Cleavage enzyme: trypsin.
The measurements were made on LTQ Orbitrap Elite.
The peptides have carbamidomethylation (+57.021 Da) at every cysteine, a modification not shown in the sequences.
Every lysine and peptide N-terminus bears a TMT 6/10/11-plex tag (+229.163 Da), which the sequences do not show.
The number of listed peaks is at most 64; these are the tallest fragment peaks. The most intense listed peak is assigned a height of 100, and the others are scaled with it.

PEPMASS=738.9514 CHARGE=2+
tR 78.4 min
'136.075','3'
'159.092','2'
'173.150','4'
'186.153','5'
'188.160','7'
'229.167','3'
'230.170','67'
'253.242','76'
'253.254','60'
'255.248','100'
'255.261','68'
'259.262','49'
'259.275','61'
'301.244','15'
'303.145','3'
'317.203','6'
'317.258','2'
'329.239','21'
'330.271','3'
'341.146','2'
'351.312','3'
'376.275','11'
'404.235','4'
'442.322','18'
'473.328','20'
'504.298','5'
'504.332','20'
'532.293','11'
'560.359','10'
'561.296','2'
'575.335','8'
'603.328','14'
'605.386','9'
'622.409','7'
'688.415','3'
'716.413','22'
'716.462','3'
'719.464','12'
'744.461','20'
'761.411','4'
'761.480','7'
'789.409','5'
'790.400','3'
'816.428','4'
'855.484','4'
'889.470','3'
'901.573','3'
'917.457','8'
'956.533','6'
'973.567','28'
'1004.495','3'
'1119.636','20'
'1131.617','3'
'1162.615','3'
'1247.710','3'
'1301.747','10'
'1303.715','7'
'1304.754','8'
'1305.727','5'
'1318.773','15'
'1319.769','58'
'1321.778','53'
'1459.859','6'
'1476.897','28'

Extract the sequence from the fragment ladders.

A precursor at m/z 738.9514 with charge 2+ means a neutral mass of 1475.888 Da.

Reading the y ions from the C-terminus, with water plus a proton (19.018) as the start:
y1 376.275: +357.257 = K(+229.16)
y2 504.332: +128.057 = Q
y4 716.413: +212.081 = a gap, perhaps D + P
Whole peptide (MH+) minus the last y ion: 760.48 = residues left unassigned

b ladder as read from the N-terminus, with a proton (1.007) as the base:
b1 329.239: +328.232 = V with the terminal +229.16
b2 442.322: +113.083 = L/I
b3 605.386: +163.064 = Y
b4 761.480: +156.094 = R
b6 973.567: +212.087 = a gap, perhaps D + P
MH+ less water exceeds the last b ion by 485.32, corresponding to a gap, perhaps K(+229.16) + Q

What the steps support is VLYR<gap 212.087>QK; they leave the rest open. Read L as L or I.

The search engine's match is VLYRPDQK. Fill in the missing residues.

- PD: calculated 212.080, observed 212.087
Peptide mass: 1475.887 Da (calculated).

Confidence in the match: 99%
Fragment matches: {"Imm-Y": 136.08, "cleaved tag": 230.17, "a1": 301.24, "b1": 329.24, "y1": 376.28, "b2": 442.32, "y2": 504.33, "b3": 605.39, "y4": 716.41, "b4-NH3": 744.46, "b4": 761.48, "y5-NH3": 855.48, "b6-NH3": 956.53, "b6": 973.57, "prec": 1476.90}
Probably mixed in: SSQAWQSPK, charge 2, m/z 738.92; its peaks: b2 404.24, y2 473.33, b3 532.29, y3 560.36, b4 603.33, y4 688.42, b5 789.41, b7 1004.50